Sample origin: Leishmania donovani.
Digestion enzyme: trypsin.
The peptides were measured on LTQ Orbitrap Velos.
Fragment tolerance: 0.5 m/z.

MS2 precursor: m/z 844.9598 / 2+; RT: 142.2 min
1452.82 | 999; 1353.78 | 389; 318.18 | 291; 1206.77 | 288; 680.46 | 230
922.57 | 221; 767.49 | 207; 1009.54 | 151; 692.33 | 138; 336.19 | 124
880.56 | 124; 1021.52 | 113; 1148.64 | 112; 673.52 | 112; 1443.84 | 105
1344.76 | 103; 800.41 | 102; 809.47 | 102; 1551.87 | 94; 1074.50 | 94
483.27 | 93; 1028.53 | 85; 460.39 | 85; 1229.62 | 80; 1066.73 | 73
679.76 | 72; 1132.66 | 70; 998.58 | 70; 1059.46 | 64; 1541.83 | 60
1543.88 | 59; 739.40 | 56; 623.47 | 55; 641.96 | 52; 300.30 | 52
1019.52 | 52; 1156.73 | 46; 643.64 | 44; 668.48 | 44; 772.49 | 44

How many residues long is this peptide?
Number of residues: 15.

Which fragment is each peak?
- y4, 460.39
- y5, 623.47
- y6, 680.46
- y7, 809.47
- y8, 922.57
- y9, 1021.52
- y11, 1206.77
- y12, 1353.78
- y13, 1452.82
- y14, 1551.87
- b3, 336.19
- b4, 483.27
- b6, 668.48
- b7, 767.49
- b8, 880.56
- b9, 1009.54
- b10, 1066.73
- b11, 1229.62
- b12, 1344.76
- b13, 1443.84
- y10-NH3, 1132.66
- b3-H2O, 318.18
- a7, 739.40

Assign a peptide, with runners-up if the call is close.
HVVFGQVLEGYDVVK
Est. probability: 0.99

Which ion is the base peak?
The m/z 1452.82 peak is y13, meaning the last 13 residues (VFGQVLEGYDVVK), charge 1+.

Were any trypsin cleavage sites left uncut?
Zero.